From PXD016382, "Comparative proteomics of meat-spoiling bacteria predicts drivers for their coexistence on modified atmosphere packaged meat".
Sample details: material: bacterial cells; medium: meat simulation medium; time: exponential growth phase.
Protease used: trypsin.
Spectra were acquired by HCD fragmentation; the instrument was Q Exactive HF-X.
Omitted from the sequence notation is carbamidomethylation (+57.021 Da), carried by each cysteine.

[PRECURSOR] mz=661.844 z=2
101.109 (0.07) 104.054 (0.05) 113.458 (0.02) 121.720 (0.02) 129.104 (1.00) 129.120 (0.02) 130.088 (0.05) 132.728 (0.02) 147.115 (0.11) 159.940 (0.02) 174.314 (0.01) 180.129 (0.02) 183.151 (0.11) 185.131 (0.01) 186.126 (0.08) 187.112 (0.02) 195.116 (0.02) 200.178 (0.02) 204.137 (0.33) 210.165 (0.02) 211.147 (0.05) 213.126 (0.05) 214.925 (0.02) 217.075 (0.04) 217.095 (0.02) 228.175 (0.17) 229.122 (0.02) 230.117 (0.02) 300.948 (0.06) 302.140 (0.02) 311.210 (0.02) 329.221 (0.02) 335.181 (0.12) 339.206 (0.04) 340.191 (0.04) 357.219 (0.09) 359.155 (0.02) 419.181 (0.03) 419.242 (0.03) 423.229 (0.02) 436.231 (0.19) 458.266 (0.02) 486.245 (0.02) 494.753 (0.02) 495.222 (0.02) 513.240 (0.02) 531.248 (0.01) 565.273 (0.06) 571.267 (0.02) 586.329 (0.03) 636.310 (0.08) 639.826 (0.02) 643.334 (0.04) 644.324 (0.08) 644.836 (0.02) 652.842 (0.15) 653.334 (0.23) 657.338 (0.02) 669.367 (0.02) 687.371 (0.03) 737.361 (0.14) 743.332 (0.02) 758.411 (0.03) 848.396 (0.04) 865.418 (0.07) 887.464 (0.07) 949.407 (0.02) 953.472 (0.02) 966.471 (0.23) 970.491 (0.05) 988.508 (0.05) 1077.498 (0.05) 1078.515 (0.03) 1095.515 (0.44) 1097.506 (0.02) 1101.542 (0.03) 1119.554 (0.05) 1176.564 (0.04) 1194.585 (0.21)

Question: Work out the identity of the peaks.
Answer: y1 +K 147.115 | y2 +G 204.137 | y3 +M 335.181 | y4 +T 436.231 | y5 +E 565.273 | y6 +A 636.310 | y7 +T 737.361 | y8 +Q 865.418 | y9 +T 966.471 | y10 +E 1095.515 | y11 +V 1194.585 | b2 +KV 228.175 | b3 +E 357.219 | b4 +T 458.266 | b5 +Q 586.329 | b6 +T 687.371 | b7 +A 758.411 | b8 +E 887.464 | b9 +T 988.508 | b9++ 494.753 | b10 +M 1119.554 | b11 +G 1176.564 | y1-H2O 129.104 | y1-NH3 130.088 | y2-H2O 186.126 | y2-NH3 187.112 | y8-NH3 848.396 | y10-H2O 1077.498 | b2-H2O 210.165 | b2-NH3 211.147 | b3-H2O 339.206 | b3-NH3 340.191 | b6-H2O 669.367 | b9-H2O 970.491 | b9-NH3++ 486.245 | b10-H2O 1101.542 | a1 101.109 | a2 200.178 | a3 329.221 | parent-H2O++ 652.842 | parent-NH3++ 653.334 | int(VE) 229.122 | int(TQ) 230.117 | int(TAE) 302.140 | immonium M 104.054

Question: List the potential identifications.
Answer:
* KVETQTAETMGK (confidence 99%)

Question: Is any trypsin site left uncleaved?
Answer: n = 1; after K1.

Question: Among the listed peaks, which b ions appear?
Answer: b2, b3, b4, b5, b6, b7, b8, b9, b10 and b11.